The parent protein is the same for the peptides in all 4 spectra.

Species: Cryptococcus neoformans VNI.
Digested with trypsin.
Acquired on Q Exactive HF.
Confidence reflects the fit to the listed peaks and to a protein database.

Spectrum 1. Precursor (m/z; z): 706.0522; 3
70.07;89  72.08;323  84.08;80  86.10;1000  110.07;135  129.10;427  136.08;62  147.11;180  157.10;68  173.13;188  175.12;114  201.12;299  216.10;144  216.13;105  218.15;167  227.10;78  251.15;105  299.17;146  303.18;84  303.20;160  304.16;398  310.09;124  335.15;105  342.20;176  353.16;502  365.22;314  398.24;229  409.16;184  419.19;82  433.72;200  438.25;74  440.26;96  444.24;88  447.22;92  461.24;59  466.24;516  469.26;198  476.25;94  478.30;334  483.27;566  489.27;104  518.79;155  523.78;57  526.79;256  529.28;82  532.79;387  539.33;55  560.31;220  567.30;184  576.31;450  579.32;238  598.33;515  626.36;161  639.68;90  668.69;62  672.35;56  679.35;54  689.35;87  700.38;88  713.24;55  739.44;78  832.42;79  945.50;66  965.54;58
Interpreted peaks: {"y1": 147.11, "y3": 303.20, "y4": 440.26, "y5": 539.33, "y6": 626.36, "y7": 739.44, "y9": 965.54, "y9++": 483.27, "y10++": 526.79, "b2": 201.12, "b4": 444.24, "b6": 672.35, "b8++": 433.72, "b10++": 532.79, "b11++": 576.31, "b13++": 689.35, "y1-H2O": 129.10, "b10-H2O++": 523.78, "b11-H2O++": 567.30, "a2": 173.13, "precursor-NH3+++": 700.38, "int. GV": 157.10, "int. SK": 216.13, "int. PE": 227.10, "immonium P": 70.07, "immonium V": 72.08, "immonium K-NH3": 84.08, "immonium L/I": 86.10, "immonium H": 110.07}
Candidates:
1. ISKDIDHGVVSPELSVHGVK (99%)

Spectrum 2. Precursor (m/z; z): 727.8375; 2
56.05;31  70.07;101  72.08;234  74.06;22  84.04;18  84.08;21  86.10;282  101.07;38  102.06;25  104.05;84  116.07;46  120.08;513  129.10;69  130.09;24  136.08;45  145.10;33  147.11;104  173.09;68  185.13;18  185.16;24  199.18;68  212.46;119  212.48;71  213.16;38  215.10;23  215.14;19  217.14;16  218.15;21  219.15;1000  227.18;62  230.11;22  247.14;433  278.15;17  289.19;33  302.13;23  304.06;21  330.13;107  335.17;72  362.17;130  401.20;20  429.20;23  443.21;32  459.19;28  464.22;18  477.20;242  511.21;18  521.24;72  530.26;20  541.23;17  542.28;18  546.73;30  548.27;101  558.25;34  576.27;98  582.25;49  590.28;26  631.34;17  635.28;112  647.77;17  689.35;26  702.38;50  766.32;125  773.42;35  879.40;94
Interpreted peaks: {"y1": 147.11, "y2": 278.15, "y3": 335.17, "y4": 464.22, "y5": 521.24, "y6": 635.28, "y7": 766.32, "y8": 879.40, "b2": 247.14, "b3": 362.17, "b4": 477.20, "b5": 576.27, "b6": 689.35, "y1-H2O": 129.10, "y1-NH3": 130.09, "b4-H2O": 459.19, "b5-H2O": 558.25, "a2": 219.15, "a5": 548.27, "int. VL-CO": 185.16, "int. VL": 213.16, "int. VD": 215.10, "int. VDD": 330.13, "int. VDDV": 429.20, "int. DDVL": 443.21, "immonium V": 72.08, "immonium E-H2O": 84.04, "immonium K-NH3": 84.08, "immonium L/I": 86.10, "immonium E": 102.06, "immonium M": 104.05, "immonium F": 120.08}
Candidates:
1. FVDDVLMNGEGMK (99%)

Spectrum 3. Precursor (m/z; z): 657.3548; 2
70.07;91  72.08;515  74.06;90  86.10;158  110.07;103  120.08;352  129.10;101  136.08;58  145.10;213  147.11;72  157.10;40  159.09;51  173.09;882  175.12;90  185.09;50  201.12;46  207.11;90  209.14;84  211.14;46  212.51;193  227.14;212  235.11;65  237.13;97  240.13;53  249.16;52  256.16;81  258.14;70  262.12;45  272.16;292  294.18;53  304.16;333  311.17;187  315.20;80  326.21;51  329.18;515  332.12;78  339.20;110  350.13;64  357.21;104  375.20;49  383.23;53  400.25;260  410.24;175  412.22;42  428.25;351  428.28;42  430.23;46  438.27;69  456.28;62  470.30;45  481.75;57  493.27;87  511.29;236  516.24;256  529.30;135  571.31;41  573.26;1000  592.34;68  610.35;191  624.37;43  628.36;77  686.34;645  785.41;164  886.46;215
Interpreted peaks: {"y1": 175.12, "y2": 304.16, "y4": 516.24, "y5": 573.26, "y6": 686.34, "y7": 785.41, "y8": 886.46, "y11++": 571.31, "b2": 173.09, "b3": 272.16, "b4": 329.18, "b5": 428.25, "b6": 529.30, "b7": 628.36, "b4-H2O": 311.17, "b5-H2O": 410.24, "b6-H2O": 511.29, "b7-H2O": 610.35, "a1": 74.06, "a2": 145.10, "a5": 400.25, "int. VG-CO": 129.10, "int. VG": 157.10, "int. VT": 201.12, "int. GVT-H2O": 240.13, "int. VGV": 256.16, "int. GVT": 258.14, "int. VGVT": 357.21, "immonium P": 70.07, "immonium V": 72.08, "immonium L/I": 86.10}
Candidates:
1. TAVGVTVIGPDER (99%)

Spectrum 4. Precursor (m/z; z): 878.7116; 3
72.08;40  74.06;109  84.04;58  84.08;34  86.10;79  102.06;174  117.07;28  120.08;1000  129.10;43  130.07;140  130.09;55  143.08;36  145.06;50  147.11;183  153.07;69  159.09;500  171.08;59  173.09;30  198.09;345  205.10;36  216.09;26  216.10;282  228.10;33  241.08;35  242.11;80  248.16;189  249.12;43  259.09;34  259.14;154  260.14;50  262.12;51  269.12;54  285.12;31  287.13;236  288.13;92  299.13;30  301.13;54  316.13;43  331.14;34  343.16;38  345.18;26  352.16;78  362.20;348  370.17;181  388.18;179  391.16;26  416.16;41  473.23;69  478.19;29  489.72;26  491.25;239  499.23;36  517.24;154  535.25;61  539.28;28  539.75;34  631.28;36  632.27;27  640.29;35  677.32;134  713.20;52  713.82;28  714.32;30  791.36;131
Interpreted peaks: {"y1": 147.11, "y1++": 74.06, "y2": 248.16, "y3": 362.20, "y4": 491.25, "y5": 677.32, "y6": 791.36, "y8++": 539.75, "y11++": 640.29, "y12++": 713.82, "b2": 145.06, "b3": 216.10, "b4": 287.13, "b5": 388.18, "b6": 535.25, "y1-H2O": 129.10, "y1-NH3": 130.09, "y3-NH3": 345.18, "y3-NH3++": 173.09, "y4-H2O": 473.23, "b3-H2O": 198.09, "b4-H2O": 269.12, "b5-H2O": 370.17, "b6-H2O": 517.24, "b7-H2O": 631.28, "a2": 117.07, "a4": 259.14, "int. AA": 143.08, "int. FG": 205.10, "int. EE-H2O": 241.08, "int. TF": 249.12, "int. EE": 259.09, "int. TW-CO": 260.14, "int. FN": 262.12, "int. TW": 288.13, "int. WN": 301.13, "int. WE": 316.13, "int. EFGG": 391.16, "int. NDW": 416.16, "int. TFND": 478.19, "immonium E-H2O": 84.04, "immonium K-NH3": 84.08, "immonium E": 102.06, "immonium F": 120.08, "immonium W": 159.09, "y12++ M+1": 714.32}
Candidates:
1. GSAATFNDWEEFGGSTWNWENTK (99%)

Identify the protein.
Glucose-methanol-choline oxidoreductase (CNAG_05258, J9VS38).

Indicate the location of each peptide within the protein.
GSAATFNDWEEFGGSTWNWENTK (112-134), TAVGVTVIGPDER (247-259), FVDDVLMNGEGMK (473-485), ISKDIDHGVVSPELSVHGVK (524-543).

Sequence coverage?
In residues: 69 of 588, or 12%.